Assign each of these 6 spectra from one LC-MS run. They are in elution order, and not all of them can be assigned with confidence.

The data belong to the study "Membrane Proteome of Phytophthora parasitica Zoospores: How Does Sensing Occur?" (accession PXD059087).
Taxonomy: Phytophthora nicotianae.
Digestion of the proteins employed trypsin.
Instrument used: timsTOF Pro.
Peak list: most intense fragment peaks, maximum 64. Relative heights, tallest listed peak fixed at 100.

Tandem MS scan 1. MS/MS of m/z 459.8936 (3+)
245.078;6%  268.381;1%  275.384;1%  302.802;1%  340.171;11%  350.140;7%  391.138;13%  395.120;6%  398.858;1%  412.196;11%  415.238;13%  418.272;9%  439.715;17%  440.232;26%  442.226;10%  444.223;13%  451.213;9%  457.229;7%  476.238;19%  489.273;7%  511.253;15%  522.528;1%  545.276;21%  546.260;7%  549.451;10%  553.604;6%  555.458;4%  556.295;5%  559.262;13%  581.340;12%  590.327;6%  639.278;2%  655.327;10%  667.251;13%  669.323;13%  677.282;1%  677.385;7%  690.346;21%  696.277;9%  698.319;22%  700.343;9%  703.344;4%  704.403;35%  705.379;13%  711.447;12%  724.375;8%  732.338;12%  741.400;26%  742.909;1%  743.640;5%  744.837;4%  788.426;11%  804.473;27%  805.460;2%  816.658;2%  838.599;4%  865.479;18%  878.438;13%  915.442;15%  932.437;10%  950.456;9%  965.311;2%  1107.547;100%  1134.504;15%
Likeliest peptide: unknown

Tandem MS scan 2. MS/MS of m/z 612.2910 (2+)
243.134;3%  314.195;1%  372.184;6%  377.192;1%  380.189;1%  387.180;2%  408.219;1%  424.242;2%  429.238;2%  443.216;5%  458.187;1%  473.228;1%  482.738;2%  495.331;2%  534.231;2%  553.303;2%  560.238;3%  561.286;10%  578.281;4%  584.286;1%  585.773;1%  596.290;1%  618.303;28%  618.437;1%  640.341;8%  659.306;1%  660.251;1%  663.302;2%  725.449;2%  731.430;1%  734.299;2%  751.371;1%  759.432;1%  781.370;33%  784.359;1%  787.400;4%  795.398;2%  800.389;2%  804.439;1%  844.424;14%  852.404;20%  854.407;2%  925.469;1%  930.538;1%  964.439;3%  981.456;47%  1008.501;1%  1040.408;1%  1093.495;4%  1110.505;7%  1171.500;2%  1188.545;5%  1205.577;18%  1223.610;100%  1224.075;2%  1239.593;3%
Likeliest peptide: LEEAGYSNEVI [weak, 60%]
Fragment ions:
- 243.134: b2
- 443.216: b4
- 561.286: y5
- 663.302: b6
- 781.370: y7
- 852.404: y8
- 964.439: y9-NH3
- 981.456: y9
- 1110.505: y10

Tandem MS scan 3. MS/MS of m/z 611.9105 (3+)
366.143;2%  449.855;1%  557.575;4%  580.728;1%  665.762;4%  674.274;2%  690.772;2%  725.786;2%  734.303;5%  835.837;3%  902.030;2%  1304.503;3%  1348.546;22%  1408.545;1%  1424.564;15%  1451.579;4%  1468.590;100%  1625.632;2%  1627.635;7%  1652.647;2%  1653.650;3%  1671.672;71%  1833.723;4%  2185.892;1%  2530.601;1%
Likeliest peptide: unknown

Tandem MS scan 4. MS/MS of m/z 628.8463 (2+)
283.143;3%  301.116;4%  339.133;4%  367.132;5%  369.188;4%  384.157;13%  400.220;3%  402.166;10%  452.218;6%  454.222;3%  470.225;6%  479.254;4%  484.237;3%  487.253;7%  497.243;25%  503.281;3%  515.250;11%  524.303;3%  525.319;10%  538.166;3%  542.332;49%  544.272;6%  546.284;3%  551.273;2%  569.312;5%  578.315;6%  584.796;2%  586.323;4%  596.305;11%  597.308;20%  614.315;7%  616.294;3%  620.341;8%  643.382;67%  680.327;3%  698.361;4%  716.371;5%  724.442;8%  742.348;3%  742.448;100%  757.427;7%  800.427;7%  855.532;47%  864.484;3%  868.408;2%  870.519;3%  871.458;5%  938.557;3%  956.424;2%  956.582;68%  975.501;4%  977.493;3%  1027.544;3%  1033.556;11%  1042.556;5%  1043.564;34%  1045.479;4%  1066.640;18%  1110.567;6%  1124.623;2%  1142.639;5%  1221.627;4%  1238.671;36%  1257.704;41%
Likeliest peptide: none found

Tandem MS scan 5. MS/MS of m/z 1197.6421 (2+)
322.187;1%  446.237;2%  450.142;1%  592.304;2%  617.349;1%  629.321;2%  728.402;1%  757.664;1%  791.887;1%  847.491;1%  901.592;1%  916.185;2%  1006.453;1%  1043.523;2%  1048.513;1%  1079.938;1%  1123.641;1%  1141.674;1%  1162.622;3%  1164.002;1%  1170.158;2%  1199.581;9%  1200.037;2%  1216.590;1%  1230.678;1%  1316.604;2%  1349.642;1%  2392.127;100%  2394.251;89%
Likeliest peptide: no reliable match

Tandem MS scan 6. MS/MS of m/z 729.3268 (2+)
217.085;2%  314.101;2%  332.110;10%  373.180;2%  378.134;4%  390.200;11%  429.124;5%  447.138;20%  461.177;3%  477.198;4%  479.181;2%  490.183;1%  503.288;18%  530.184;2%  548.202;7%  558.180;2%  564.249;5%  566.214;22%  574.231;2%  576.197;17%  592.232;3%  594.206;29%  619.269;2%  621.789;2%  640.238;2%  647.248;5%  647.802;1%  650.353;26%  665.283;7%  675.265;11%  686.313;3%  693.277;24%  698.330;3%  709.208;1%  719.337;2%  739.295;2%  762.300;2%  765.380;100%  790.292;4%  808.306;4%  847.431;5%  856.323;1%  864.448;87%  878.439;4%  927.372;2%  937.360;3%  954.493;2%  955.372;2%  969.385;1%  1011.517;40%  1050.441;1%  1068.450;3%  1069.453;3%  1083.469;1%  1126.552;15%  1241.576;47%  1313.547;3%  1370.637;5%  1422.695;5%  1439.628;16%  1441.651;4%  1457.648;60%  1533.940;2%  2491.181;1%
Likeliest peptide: no peptide assigned
Several fragments fit a peptide of similar m/z: SEDDFVNFLNEK (2+), giving b3 332.110, y3 390.200, b4 447.138, b5 594.206, y5 650.353, b6 693.277